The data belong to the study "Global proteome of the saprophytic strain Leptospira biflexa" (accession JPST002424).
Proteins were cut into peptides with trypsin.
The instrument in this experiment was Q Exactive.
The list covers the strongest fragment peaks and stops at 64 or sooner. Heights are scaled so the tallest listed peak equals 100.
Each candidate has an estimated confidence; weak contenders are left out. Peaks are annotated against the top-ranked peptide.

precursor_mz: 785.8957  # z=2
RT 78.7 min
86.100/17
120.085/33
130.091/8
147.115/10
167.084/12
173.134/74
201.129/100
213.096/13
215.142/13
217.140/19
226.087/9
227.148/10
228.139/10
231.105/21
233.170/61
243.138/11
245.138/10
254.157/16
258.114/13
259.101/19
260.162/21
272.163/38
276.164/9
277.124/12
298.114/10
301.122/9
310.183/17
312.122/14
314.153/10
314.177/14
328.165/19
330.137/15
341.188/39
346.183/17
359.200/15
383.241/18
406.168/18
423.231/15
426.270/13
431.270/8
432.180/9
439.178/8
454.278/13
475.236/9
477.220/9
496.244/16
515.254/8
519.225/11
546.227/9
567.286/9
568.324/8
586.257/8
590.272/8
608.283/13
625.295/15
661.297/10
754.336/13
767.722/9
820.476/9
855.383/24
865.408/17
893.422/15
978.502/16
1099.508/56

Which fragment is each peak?
imm(L/I) at 86.100; imm(F) at 120.085; y1-NH3 at 130.091; y1 at 147.115; a2 at 173.134; b2 at 201.129; int(TE) at 231.105; b3-H2O at 254.157; int(EE) at 259.101; b3 at 272.163; y2 at 310.183; int(PFT-H2O) at 328.165; b4-H2O at 341.188; int(PFT) at 346.183; b4 at 359.200; b5-H2O at 454.278; y4 at 496.244; y5 at 625.295; int(PFTEEG) at 661.297; y6 at 754.336; y7 at 855.383; y9 at 1099.508

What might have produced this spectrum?
SLASIPFTEEGEYK, 0.99

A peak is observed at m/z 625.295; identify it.
Ion y5 is the peak at m/z 625.295: the last 5 residues (EGEYK), charge 1+.

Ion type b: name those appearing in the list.
b2, b3 and b4.

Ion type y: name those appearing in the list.
y1, y2, y4, y5, y6, y7 and y9.

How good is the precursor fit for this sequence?
Against the calculated m/z of 785.8854, the error is +13.1 ppm.